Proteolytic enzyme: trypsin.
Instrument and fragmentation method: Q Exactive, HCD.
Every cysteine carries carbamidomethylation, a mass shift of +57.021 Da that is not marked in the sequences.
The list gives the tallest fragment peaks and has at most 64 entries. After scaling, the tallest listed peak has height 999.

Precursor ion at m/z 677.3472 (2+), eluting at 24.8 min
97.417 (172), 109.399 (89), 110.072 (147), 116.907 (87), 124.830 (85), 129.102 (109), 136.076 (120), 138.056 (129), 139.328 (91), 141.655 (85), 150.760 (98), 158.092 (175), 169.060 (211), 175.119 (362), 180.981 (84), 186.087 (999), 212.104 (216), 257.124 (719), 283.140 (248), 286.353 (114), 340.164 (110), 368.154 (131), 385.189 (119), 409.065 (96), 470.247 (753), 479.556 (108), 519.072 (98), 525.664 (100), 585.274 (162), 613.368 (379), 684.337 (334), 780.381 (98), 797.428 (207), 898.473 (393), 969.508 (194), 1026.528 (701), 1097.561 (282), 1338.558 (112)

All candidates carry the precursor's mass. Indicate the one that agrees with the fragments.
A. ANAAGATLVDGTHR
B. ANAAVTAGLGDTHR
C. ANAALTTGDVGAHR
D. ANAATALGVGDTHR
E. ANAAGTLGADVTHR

ANAAGATLVDGTHR (A). Looking at matched b and y ions, we get 12 for A, 6 for B, 5 for C, 7 for D and 7 for E.

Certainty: 0.99
Labelled peaks: {"imm. H": 110.072, "a2": 158.092, "b2-NH3": 169.060, "y1": 175.119, "b2": 186.087, "b3": 257.124, "b5-NH3": 368.154, "b5": 385.189, "y4": 470.247, "y5": 585.274, "y6": 684.337, "y7": 797.428, "y8": 898.473, "y9": 969.508, "y10": 1026.528, "y11": 1097.561}